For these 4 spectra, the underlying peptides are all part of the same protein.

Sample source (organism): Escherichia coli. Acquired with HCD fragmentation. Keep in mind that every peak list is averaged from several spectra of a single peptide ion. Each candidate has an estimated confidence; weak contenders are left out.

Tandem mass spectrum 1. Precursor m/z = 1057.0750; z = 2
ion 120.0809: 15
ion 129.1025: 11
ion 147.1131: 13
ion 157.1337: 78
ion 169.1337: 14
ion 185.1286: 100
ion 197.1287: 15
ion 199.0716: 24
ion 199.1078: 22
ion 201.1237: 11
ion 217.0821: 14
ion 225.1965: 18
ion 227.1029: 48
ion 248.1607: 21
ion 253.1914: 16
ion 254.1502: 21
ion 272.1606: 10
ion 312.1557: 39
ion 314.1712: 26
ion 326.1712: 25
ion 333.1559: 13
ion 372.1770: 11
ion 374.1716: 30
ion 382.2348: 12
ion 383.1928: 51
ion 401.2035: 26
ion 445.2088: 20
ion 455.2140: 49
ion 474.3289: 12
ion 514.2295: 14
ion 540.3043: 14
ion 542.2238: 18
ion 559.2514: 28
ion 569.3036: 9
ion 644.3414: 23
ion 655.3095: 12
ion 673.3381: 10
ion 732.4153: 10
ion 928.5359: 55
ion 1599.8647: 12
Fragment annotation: 185.1286 b2; 157.1337 a2; 928.5359 y8; 383.1928 b4-H2O; 455.2140 internal PVEE; 227.1029 internal PE; 374.1716 internal PEF; 559.2514 internal PEFAN; 314.1712 b3; 401.2035 b4; 326.1712 internal PVE; 199.0716 internal ES-H2O; 199.1078 internal PE-CO; 248.1607 y2; 445.2088 internal PEFA; 197.1287 internal PV; 120.0809 F immonium; 217.0821 internal ES; 169.1337 internal PV-CO; 147.1131 y1; 333.1559 internal FAN; 1599.8647 y14; 474.3289 y4; 372.1770 internal EEL; 129.1025 y1-H2O; 201.1237 internal SL; 732.4153 y6
Peptide: ALESLPEFANLPVEELITK
Match probability: 99%
Also possible: none in contention

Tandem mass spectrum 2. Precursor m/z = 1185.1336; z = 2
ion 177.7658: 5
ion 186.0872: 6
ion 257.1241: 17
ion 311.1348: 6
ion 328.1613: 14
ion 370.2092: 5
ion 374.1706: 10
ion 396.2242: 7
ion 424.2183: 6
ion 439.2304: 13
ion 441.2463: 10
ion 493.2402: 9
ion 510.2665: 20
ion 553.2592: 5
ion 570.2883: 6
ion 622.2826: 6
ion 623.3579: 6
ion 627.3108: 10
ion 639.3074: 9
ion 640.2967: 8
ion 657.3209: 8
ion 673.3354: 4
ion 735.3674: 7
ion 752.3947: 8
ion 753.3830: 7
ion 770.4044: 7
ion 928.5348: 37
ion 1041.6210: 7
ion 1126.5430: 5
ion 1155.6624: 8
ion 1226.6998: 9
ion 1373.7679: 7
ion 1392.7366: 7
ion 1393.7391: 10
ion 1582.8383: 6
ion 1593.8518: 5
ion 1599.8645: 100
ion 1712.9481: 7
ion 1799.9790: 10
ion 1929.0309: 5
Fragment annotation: 1599.8645 y14; 928.5348 y8; 257.1241 b3; 328.1613 b4; 374.1706 internal PEF; 1799.9790 y16; 441.2463 b5; 639.3074 b7-H2O; 1226.6998 y11; 657.3209 b7; 1155.6624 y10; 640.2967 b7-NH3; 752.3947 b8-H2O; 753.3830 b8-NH3; 396.2242 internal ANLP; 770.4044 b8; 1712.9481 y15; 1041.6210 y9; 1373.7679 y12; 311.1348 b4-NH3; 186.0872 b2; 424.2183 b5-NH3; 570.2883 b6; 1582.8383 y14-NH3; 370.2092 internal NAAL; 1929.0309 y17; 1126.5430 b11-NH3; 553.2592 b6-NH3
Peptide: ANAALESLPEFANLPVEELITK
Match probability: 98%
Also possible: none in contention

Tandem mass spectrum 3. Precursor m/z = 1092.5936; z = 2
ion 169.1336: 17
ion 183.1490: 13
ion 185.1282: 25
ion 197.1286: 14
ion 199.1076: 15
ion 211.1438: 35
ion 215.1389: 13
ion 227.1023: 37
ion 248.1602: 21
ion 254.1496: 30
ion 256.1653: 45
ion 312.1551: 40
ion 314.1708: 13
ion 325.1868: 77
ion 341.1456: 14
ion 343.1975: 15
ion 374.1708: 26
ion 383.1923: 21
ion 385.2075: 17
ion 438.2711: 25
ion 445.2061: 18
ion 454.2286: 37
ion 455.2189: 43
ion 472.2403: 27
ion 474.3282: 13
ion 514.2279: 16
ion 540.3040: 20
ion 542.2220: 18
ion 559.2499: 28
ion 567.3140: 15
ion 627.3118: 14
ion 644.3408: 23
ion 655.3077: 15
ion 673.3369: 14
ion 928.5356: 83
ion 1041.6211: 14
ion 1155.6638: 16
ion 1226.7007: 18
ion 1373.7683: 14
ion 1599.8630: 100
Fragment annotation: 1599.8630 y14; 928.5356 y8; 325.1868 internal NLP; 256.1653 b3; 455.2189 internal PVEE; 454.2286 b5-H2O; 559.2499 internal PEFAN; 472.2403 b5; 374.1708 internal PEF; 248.1602 y2; 445.2061 internal PEFA; 1226.7007 y11; 385.2075 b4; 1155.6638 y10; 567.3140 b6-H2O; 1041.6211 y9; 1373.7683 y12; 314.1708 internal ALE; 474.3282 y4
Peptide: AALESLPEFANLPVEELITK
Match probability: 99%
Also possible: none in contention

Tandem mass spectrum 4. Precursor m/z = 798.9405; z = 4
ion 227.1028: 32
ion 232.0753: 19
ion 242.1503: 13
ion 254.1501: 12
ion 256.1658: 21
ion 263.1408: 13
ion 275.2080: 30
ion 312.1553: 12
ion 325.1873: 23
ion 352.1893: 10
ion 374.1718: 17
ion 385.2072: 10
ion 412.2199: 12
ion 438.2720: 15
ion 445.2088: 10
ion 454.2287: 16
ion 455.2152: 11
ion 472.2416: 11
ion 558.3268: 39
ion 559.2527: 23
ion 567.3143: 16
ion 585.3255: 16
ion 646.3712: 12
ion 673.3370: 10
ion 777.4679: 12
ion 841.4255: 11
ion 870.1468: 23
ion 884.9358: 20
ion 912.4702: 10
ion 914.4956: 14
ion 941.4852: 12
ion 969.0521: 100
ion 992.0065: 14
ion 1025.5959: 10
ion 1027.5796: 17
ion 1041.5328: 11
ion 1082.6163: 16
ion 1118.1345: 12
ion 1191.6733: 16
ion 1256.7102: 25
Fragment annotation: 969.0521 y17²⁺; 558.3268 y5; 227.1028 internal PE; 275.2080 y2; 325.1873 internal NLP; 870.1468 y23³⁺; 559.2527 internal PEFAN; 256.1658 b3; 1027.5796 y9; 374.1718 internal PEF; 585.3255 b6; 1082.6163 y19²⁺; 567.3143 b6-H2O; 454.2287 b5-H2O; 1191.6733 y21²⁺; 914.4956 y8; 242.1503 internal QL; 646.3712 y17³⁺; 1118.1345 y20²⁺; 412.2199 internal PADK; 455.2152 internal PVEE; 472.2416 b5; 1025.5959 y18²⁺; 385.2072 b4; 445.2088 internal PEFA
Peptide: AALESLPEFANLPVEELITKLDQLPADKK
Match probability: 99%
Also possible: none in contention

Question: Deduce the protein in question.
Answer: Superoxide dismutase [Mn] (sodA, P00448).

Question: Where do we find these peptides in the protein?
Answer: ANAALESLPEFANLPVEELITK (39-60), AALESLPEFANLPVEELITK (41-60), AALESLPEFANLPVEELITKLDQLPADKK (41-69), ALESLPEFANLPVEELITK (42-60).

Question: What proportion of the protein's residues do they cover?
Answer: 15% (31 of 206 residues).